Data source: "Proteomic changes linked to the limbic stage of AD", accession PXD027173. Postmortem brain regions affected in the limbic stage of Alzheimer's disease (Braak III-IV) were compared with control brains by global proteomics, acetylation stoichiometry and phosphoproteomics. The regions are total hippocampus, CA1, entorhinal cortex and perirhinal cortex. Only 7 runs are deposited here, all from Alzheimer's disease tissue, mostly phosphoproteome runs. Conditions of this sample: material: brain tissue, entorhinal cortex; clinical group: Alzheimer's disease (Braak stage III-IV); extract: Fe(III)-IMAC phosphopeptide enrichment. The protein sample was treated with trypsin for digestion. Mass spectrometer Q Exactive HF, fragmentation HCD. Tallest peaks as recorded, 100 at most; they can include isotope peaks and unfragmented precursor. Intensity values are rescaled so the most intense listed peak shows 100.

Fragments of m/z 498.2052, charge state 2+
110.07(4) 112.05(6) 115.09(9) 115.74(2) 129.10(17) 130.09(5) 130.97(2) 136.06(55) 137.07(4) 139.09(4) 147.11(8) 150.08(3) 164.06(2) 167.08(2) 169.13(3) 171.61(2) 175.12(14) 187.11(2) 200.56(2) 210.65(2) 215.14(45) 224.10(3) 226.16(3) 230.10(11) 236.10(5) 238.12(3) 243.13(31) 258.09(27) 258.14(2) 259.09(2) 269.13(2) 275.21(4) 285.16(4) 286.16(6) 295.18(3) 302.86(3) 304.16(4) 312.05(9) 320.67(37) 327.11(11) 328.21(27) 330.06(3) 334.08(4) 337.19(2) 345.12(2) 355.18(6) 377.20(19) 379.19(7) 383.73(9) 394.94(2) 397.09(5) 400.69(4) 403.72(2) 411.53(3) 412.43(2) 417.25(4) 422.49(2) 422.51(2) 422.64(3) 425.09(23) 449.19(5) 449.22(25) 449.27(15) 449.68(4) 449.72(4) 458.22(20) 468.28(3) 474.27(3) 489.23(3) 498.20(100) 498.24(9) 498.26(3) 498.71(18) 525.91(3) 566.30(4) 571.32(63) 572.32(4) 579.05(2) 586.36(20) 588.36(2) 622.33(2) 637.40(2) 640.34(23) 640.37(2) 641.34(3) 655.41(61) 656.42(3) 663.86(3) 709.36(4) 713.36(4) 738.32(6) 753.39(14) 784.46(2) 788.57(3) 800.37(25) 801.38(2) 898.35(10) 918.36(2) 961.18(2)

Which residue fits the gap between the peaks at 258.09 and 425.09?
That is a gap of 167.00, so it matches serine (S) with phosphorylation (residue mass 167.00).

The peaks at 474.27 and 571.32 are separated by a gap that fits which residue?
Here the gap is 97.05, a match for proline (P) with its residue mass of 97.05.

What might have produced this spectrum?
PC[+57.0215]S[+79.9663]PGLER, probability 0.99

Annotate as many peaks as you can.
y1 at 175.12; a2 at 230.10; b2 at 258.09; b2 isotope at 259.09; y5^2 at 286.16; y2 at 304.16; y6-98^2 at 320.67; b3-98 at 327.11; a3 at 397.09; y7-98^2 at 400.69; y3 at 417.25; b3 at 425.09; prec-98^2 at 449.22; y7^2 at 449.68; prec-98^2 isotope at 449.72; y4 at 474.27; prec^2 at 498.20; prec^2 isotope at 498.71; y5 at 571.32; y5 isotope at 572.32; y6-98 at 640.34; y6-98 isotope at 641.34; y6 at 738.32; y7-98 at 800.37; y7-98 isotope at 801.38; y7 at 898.35

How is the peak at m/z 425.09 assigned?
At m/z 425.09: b3, corresponding to the first 3 residues (PCS), charge 1+.

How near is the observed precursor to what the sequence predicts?
Theoretical m/z 498.2044; mass error +1.5 ppm.

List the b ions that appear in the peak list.
b2 and b3.

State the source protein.
Inositol-trisphosphate 3-kinase A (ITPKA, P23677), residues 18 to 25.